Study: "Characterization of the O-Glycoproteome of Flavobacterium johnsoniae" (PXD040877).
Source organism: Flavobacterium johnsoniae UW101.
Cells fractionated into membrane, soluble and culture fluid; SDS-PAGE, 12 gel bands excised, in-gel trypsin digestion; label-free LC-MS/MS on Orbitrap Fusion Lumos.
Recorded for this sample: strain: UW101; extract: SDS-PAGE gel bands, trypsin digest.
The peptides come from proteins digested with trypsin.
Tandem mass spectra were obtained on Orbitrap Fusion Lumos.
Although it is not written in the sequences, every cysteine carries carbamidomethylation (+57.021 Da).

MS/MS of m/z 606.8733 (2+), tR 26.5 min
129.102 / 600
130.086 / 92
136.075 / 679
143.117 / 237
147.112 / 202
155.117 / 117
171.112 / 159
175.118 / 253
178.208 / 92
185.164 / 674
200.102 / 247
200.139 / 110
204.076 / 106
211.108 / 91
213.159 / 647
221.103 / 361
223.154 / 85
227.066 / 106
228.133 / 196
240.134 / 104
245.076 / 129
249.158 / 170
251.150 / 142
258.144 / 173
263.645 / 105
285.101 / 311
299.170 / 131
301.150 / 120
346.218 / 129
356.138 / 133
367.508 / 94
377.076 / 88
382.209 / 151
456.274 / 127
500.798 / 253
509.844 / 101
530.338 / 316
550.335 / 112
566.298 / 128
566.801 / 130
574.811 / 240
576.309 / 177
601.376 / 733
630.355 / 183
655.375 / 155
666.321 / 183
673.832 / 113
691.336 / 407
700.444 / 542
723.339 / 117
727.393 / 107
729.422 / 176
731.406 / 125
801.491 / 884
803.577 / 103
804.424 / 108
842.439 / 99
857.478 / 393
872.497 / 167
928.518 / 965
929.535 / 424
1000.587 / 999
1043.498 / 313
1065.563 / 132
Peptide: IVAQTVAGRLGK
Conf.: high
Bonds covered: 7 of 11 | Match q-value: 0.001 | Taxon: Flavobacterium johnsoniae | Precursor neutral mass: 1211.732 Da
Assigned peaks: y1-H2O 129.102, y1-NH3 130.086, y1 147.112, a2 185.164, b2 213.159, int VAG 228.133, int VAQ 299.170, int AQT 301.150, y9-H2O++ 456.274, y10++ 500.798, y5 530.338, y11++ 550.335, y6 601.376, y7 700.444, y8 801.491, y10 1000.587
Further peaks fit a co-eluting peptide: M(+15.99)HAQVENVLR, charge 2, m/z 606.81; its peaks: y1 175.118, b2 285.101, b3 356.138, y5 630.355, y6 729.422, y7 857.478, y8 928.518